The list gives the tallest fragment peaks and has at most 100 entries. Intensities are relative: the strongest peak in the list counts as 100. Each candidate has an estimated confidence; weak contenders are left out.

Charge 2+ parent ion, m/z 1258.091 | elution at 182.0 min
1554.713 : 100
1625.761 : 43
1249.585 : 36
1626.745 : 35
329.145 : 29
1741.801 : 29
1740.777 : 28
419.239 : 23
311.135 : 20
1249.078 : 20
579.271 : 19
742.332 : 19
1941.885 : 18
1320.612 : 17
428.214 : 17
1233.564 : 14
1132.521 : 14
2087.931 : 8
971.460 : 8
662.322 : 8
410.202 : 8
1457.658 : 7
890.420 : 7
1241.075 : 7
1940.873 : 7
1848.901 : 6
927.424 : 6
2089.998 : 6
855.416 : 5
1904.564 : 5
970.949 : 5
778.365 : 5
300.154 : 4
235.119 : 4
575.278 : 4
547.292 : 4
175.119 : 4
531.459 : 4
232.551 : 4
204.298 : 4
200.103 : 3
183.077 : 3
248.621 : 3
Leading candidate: EAQVFSLDAPHSTYNLYC[Carbamidomethyl]PFR 99%
Molecular formula: C114H163N29O34S; Theoretical neutral mass: 2514.1638 Da; Cleavages seen: 16 of 20; Organism: Homo sapiens; Order not fixed by the main ion series: E1-Q3, Y14-N15, P19-F20
Annotated peaks:
  175.119 y1
  183.077 b2-H2O
  200.103 int. AQ
  235.119 int. PH
  300.154 int. LDA
  311.135 b3-H2O
  329.145 b3
  410.202 b4-H2O
  419.239 y3
  428.214 b4
  575.278 b5
  579.271 y4
  662.322 b6
  742.332 y5
  855.416 y6
  890.420 b8
  927.424 y15++
  970.949 y16++
  1132.521 y8
  1233.564 y9
  1249.078 prec-H2O++
  1249.585 prec-NH3++
  1320.612 y10
  1457.658 y11
  1554.713 y12
  1625.761 y13
  1740.777 y14
  1940.873 y16
  2087.931 y17

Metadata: Organism: Homo sapiens. Conditions of this sample: material: peripheral blood mononuclear cell nuclear extract; treatment: none (nuclear proteome); extract: nuclear extract, FASP digest; method: label-free, SAX fractionation; fraction: SAX pH 4. Fragmentation technique: HCD.